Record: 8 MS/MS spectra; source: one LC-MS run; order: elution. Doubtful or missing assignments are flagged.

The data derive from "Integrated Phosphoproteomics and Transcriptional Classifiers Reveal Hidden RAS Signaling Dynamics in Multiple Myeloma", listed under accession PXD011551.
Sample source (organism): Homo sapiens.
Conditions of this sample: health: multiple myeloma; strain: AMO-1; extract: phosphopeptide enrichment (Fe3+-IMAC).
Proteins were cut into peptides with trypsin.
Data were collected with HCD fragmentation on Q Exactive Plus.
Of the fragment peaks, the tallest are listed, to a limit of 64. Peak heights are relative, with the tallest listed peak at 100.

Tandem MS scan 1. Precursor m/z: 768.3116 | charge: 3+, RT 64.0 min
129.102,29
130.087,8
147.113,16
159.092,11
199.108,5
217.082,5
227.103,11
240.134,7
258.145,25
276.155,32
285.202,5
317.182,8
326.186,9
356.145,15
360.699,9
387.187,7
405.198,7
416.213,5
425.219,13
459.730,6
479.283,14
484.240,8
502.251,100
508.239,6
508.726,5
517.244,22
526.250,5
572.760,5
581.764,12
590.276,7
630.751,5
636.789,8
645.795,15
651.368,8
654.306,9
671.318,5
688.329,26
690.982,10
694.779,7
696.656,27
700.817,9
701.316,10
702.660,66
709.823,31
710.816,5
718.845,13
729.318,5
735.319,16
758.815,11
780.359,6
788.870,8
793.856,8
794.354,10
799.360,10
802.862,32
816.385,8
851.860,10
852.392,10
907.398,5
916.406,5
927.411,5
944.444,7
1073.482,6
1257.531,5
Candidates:
  KRGHTAS(+79.97)ES(+79.97)DEQQWPEEK with an M+1 precursor, probability 95%
Elemental formula: C89H138N28O40P2
Fragment assignments: 147.113 is y1, 276.155 is y2, 405.198 is y3, 502.251 is y4, 688.329 is y5, 816.385 is y6, 944.444 is y7, 1073.482 is y8, 285.202 is b2, 479.283 is b4, 651.368 is b6, 326.186 is b6++, 129.102 is y1-H2O, 130.087 is y1-NH3, 258.145 is y2-H2O, 387.187 is y3-H2O, 484.240 is y4-H2O, 799.360 is y6-NH3, 927.411 is y7-NH3, 1257.531 is y10-H3PO4, 317.182 is b6-H2O++, 360.699 is b7-H3PO4++, 425.219 is b8-H3PO4++, 630.751 is b11-H3PO4++, 694.779 is b12-H3PO4++, 758.815 is b13-H3PO4++, 851.860 is b14-H3PO4++, 735.319 is precursor-H3PO4+++, 199.108 is int. PE-CO, 227.103 is int. PE, 356.145 is int. PEE, 159.092 is Imm-W

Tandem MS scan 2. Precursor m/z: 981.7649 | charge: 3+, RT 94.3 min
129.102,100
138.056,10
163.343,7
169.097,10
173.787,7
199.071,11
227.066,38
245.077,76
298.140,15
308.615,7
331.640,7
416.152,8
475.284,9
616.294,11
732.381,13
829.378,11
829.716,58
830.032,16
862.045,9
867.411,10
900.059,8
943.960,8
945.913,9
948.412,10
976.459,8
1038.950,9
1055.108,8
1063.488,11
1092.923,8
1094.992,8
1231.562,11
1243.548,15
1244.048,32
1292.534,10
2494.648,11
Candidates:
  EDLPAENGETKTEES(+79.97)PASDEAGEKEAK with an M+2 precursor, probability 75%
  EDLPAENGETKT(+79.97)EESPASDEAGEKEAK with an M+2 precursor, probability 10%
  EDLPAENGET(+79.97)KTEESPASDEAGEKEAK with an M+2 precursor, probability 5%
The fragments leave the site open.
Fragment assignments, assuming the first: 475.284 is y4, 732.381 is y7, 976.459 is y9, 1063.488 is y10, 1231.562 is y12, 616.294 is y12++, 1244.048 is y23++, 1292.534 is y24++, 245.077 is b2, 129.102 is y1-H2O, 1094.992 is y21-H3PO4++, 1243.548 is y24-H3PO4++, 227.066 is b2-H2O, 948.412 is precursor-H3PO4+++, 169.097 is int. PA, 298.140 is int. PAE

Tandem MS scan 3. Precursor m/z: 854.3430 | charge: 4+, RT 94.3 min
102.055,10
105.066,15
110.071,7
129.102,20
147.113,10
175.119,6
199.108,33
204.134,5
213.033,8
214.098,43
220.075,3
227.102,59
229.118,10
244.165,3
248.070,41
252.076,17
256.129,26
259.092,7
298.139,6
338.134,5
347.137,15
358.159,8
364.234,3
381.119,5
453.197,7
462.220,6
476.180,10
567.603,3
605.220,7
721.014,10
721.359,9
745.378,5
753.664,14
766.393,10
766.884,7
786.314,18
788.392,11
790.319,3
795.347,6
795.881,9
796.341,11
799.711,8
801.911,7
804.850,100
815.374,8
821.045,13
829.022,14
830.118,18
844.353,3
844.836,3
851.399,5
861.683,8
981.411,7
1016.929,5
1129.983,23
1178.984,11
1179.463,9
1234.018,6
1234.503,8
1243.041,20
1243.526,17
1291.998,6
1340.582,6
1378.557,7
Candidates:
  SC(+57.02)VEEPEPEPEAAEGDGDKKGNAEGS(+79.97)SDEEGK with an M+1 precursor, probability 50%
  SC(+57.02)VEEPEPEPEAAEGDGDKKGNAEGSS(+79.97)DEEGK with an M+1 precursor, probability 40%
The fragments leave the site open.
Fragment assignments, assuming the first: 147.113 is y1, 204.134 is y2, 462.220 is y4, 844.353 is y16++, 1178.984 is y23++, 786.314 is y23+++, 1291.998 is y25++, 248.070 is b2, 347.137 is b3, 476.180 is b4, 605.220 is b5, 861.683 is b25+++, 129.102 is y1-H2O, 790.319 is y8-H3PO4, 795.347 is y16-H3PO4++, 981.411 is y20-H3PO4++, 1016.929 is y21-H3PO4++, 1129.983 is y23-H3PO4++, 1234.503 is y24-H2O++, 1243.041 is y25-H3PO4++, 220.075 is a2, 298.139 is int. PEA, 358.159 is int. VEE, 453.197 is int. EPEP, 102.055 is Imm-E

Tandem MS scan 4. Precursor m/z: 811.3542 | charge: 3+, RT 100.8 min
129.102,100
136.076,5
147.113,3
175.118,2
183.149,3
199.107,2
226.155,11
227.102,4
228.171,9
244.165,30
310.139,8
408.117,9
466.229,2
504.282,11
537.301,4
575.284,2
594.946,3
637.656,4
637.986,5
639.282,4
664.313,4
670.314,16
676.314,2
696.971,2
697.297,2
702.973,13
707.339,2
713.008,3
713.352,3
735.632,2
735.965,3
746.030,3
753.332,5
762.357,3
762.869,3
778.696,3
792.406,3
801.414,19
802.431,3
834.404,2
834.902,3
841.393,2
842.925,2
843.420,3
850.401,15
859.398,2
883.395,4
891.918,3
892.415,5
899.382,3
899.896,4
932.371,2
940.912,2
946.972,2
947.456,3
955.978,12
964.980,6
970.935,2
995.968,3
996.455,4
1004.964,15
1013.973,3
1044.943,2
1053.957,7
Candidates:
  VKPET(+79.97)PPRQSHS(+79.97)GSIS(+79.97)PYPK, probability 35%
  VKPET(+79.97)PPRQS(+79.97)HSGSIS(+79.97)PYPK, probability 20%
  VKPET(+79.97)PPRQSHSGS(+79.97)IS(+79.97)PYPK, probability 15%
  VKPET(+79.97)PPRQSHS(+79.97)GS(+79.97)ISPYPK, probability 5%
The fragments leave the site open.
Fragment assignments, assuming the first: 147.113 is y1, 244.165 is y2, 504.282 is y4, 899.382 is y15++, 735.632 is y18+++, 228.171 is b2, 129.102 is y1-H2O, 226.155 is y2-H2O, 850.401 is y15-H3PO4++, 940.912 is y16-H3PO4++, 1053.957 is y18-H3PO4++, 537.301 is b5-H3PO4, 778.696 is precursor-H3PO4+++, 408.117 is int. PET(+79.97), 136.076 is Imm-Y, 735.965 is y18+++ isotope

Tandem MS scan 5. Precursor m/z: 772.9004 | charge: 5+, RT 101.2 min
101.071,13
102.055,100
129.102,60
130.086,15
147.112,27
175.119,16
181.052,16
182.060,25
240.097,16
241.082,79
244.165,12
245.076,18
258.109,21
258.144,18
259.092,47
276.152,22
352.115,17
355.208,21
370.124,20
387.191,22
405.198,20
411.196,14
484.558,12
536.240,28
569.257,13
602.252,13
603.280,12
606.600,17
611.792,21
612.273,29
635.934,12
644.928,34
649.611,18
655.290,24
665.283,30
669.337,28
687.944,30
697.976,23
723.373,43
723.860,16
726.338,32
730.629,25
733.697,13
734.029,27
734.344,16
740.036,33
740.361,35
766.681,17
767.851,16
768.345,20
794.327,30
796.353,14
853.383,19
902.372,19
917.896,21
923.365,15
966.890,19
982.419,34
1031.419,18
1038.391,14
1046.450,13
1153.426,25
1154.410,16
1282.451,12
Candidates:
  RLEGTEHRQDNDT(+79.97)GNEEQEEEEDDEEEMEEK with an M+2 precursor, probability 90%
  RLEGT(+79.97)EHRQDNDTGNEEQEEEEDDEEEMEEK with an M+2 precursor, probability 5%
The fragments leave the site open.
Elemental formula: C146H225N44O75PS
Fragment assignments, assuming the first: 147.112 is y1, 276.152 is y2, 405.198 is y3, 536.240 is y4, 665.283 is y5, 794.327 is y6, 923.365 is y7, 1038.391 is y8, 1153.426 is y9, 1282.451 is y10, 611.792 is b10++, 726.338 is b12++, 484.558 is b12+++, 902.372 is b15++, 966.890 is b16++, 644.928 is b16+++, 1031.419 is b17++, 687.944 is b17+++, 730.629 is b18+++, 129.102 is y1-H2O, 130.086 is y1-NH3, 258.144 is y2-H2O, 387.191 is y3-H2O, 603.280 is b10-NH3++, 767.851 is b13-H3PO4++, 796.353 is b14-H3PO4++, 853.383 is b15-H3PO4++, 917.896 is b16-H3PO4++, 982.419 is b17-H3PO4++, 1046.450 is b18-H3PO4++, 240.097 is int. EQ-H2O, 241.082 is int. EE-H2O, 245.076 is int. ED, 258.109 is int. EQ, 259.092 is int. EE, 101.071 is Imm-Q, 102.055 is Imm-E

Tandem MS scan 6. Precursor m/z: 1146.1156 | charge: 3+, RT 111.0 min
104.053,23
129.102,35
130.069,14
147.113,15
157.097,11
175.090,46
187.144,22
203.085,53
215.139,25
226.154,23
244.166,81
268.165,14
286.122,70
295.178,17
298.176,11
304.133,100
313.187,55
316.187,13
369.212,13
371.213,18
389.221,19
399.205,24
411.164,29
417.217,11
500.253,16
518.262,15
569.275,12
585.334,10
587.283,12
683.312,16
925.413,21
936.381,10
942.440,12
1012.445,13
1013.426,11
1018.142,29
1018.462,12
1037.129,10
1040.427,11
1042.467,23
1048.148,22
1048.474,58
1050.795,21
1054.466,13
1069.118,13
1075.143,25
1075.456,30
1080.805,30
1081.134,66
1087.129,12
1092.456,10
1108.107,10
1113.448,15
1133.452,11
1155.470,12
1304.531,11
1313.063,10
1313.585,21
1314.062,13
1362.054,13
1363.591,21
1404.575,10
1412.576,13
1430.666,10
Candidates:
  MATLTSGGEKPNKDLES(+79.97)C(+57.02)S(+79.97)DDDNQGSKS(+79.97)PK, probability 60%
  MATLTS(+79.97)GGEKPNKDLES(+79.97)C(+57.02)SDDDNQGSKS(+79.97)PK, probability 10%
  MATLTS(+79.97)GGEKPNKDLESC(+57.02)S(+79.97)DDDNQGSKS(+79.97)PK, probability 5%
The fragments leave the site open.
Fragment assignments, assuming the first: 147.113 is y1, 244.166 is y2, 411.164 is y3, 683.312 is y6, 925.413 is y8, 1155.470 is y10, 203.085 is b2, 304.133 is b3, 417.217 is b4, 518.262 is b5, 129.102 is y1-H2O, 226.154 is y2-H2O, 313.187 is y3-H3PO4, 157.097 is y3-H3PO4++, 585.334 is y6-H3PO4, 286.122 is b3-H2O, 399.205 is b4-H2O, 500.253 is b5-H2O, 587.283 is b6-H2O, 1092.456 is b20-H3PO4++, 175.090 is a2, 389.221 is a4, 1113.448 is precursor-H3PO4+++, 187.144 is int. TL-CO, 215.139 is int. TL, 298.176 is int. TLT-H2O, 316.187 is int. TLT, 104.053 is Imm-M

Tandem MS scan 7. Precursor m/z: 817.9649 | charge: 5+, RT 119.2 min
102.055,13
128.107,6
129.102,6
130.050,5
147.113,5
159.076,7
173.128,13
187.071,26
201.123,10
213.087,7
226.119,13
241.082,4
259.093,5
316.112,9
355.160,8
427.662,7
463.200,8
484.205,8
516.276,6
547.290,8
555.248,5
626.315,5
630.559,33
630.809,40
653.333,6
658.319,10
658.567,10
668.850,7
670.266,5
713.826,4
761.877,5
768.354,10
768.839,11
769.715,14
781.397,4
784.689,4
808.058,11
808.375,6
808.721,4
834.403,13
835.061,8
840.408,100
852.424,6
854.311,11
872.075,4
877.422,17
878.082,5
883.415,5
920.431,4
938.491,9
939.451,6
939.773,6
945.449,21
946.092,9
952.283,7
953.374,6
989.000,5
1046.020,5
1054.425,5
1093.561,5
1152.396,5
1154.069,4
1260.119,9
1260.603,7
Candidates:
  VTPQEEADS(+79.97)DVGEEPDSENTPQKADKDAGLAQHSGPQK with an M+1 precursor, probability 70%
  VT(+79.97)PQEEADSDVGEEPDSENTPQKADKDAGLAQHSGPQK with an M+1 precursor, probability 15%
The fragments leave the site open.
Fragment assignments, assuming the first: 147.113 is y1, 516.276 is y5, 653.333 is y6, 781.397 is y7, 852.424 is y8, 1093.561 is y11, 547.290 is y11++, 668.850 is y13++, 761.877 is y15++, 938.491 is y18++, 989.000 is y19++, 1046.020 is y20++, 1154.069 is y22++, 769.715 is y22+++, 808.058 is y23+++, 1260.119 is y24++, 840.408 is y24+++, 883.415 is y25+++, 945.449 is y27+++, 201.123 is b2, 1152.396 is b10, 129.102 is y1-H2O, 1054.425 is b10-H3PO4, 173.128 is a2, 159.076 is int. AD-CO, 187.071 is int. AD, 213.087 is int. PD, 226.119 is int. PQ, 241.082 is int. EE-H2O, 259.093 is int. EE, 316.112 is int. EAD, 355.160 is int. PQE, 484.205 is int. PQEE, 670.266 is int. PQEEAD, 102.055 is Imm-E

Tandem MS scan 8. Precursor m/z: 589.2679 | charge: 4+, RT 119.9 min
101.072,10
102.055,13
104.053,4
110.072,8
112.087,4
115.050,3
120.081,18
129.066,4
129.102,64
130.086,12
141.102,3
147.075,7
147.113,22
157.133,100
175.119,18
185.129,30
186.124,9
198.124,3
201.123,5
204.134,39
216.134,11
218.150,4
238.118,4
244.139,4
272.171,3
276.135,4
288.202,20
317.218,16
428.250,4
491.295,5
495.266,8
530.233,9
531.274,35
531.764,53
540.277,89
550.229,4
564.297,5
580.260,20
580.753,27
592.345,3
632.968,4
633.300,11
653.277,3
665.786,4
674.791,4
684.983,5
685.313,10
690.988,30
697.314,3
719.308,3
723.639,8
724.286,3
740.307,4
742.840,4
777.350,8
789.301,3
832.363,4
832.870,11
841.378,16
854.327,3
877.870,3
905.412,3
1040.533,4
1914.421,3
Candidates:
  ALSSSKQS(+79.97)SSSRDDNMFQIGK with an M+1 precursor, probability 70%
  ALSSSKQSS(+79.97)SSRDDNMFQIGK with an M+1 precursor, probability 10%
  ALSSSKQSSS(+79.97)SRDDNMFQIGK with an M+1 precursor, probability 5%
The fragments leave the site open.
Fragment assignments, assuming the first: 147.113 is y1, 204.134 is y2, 317.218 is y3, 592.345 is y5, 742.840 is y13++, 723.639 is y19+++, 185.129 is b2, 129.102 is y1-H2O, 130.086 is y1-NH3, 186.124 is y2-H2O, 428.250 is y4-NH3, 777.350 is y14-H3PO4++, 841.378 is y15-H3PO4++, 832.363 is b16-H3PO4++, 157.133 is a2, 101.072 is Imm-Q, 104.053 is Imm-M, 112.087 is Imm-R-NH3, 120.081 is Imm-F, 832.870 is b16-H3PO4++ isotope